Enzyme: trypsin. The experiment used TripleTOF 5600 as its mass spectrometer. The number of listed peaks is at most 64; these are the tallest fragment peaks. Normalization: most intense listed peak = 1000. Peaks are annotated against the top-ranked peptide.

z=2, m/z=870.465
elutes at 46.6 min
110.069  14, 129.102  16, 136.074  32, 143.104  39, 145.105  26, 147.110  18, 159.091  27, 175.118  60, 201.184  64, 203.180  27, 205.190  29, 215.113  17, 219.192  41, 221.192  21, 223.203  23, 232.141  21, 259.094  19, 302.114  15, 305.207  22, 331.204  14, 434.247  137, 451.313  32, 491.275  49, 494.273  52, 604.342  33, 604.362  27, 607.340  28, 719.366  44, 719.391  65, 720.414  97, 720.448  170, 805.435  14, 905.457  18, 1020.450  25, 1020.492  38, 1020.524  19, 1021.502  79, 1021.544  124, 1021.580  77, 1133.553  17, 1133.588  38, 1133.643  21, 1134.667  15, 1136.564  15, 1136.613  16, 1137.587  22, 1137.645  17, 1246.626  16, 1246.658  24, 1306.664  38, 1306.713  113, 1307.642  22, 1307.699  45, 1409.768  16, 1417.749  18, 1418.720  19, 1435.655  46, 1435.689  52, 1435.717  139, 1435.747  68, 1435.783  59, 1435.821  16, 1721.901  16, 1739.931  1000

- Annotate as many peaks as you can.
  175.12: y1 +R, 232.14: y2 +G, 331.20: y3 +V, 494.27: y4 +Y, 720.45: y6 +LI, 1021.54: y8 +WD, 1136.56: y9 +D, 1306.66: y11 +GL, 434.25: b1 +[+304.2054]-E, 491.28: b2 +G, 604.36: b3 +L, 719.39: b4 +D, 905.46: b5 +W, 1020.49: b6 +D, 1133.59: b7 +L, 1246.66: b8 +I, 215.11: y2-NH3, 1739.93: p, 136.07: immonium Y, 159.09: immonium W

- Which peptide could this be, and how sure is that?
  [+304.2054]-EGLDWDLIYVGR
Estimated confidence: 99%
Competing matches: none close

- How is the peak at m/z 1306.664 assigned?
  m/z 1306.664: y11, the last 11 residues (GLDWDLIYVGR), charge 1+.

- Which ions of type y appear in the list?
  y1, y2, y3, y4, y6, y8, y9 and y11.

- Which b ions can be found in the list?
  b1, b2, b3, b4, b5, b6, b7 and b8.

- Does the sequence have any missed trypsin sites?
  Zero missed sites.